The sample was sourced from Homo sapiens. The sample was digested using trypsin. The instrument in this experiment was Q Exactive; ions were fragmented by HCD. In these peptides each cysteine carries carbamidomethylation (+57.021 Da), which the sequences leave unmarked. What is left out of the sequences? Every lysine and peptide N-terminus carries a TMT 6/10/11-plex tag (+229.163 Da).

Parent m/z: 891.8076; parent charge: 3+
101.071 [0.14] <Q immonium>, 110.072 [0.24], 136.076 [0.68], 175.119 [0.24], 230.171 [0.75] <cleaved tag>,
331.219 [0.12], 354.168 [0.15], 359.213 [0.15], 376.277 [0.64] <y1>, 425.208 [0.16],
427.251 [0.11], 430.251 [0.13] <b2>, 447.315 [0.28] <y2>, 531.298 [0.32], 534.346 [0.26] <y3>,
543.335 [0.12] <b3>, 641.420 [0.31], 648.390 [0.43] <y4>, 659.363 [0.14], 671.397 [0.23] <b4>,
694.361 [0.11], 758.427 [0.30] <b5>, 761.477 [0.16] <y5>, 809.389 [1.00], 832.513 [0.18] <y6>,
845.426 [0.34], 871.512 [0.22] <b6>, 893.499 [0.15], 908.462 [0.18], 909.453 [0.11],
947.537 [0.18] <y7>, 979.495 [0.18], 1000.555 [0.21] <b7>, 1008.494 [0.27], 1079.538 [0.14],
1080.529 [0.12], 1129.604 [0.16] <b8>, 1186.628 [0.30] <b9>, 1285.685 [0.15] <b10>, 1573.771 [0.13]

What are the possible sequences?
#1 AELQSIEEGVQGQQDALNSAK: 99%

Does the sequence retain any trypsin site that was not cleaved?
None were missed.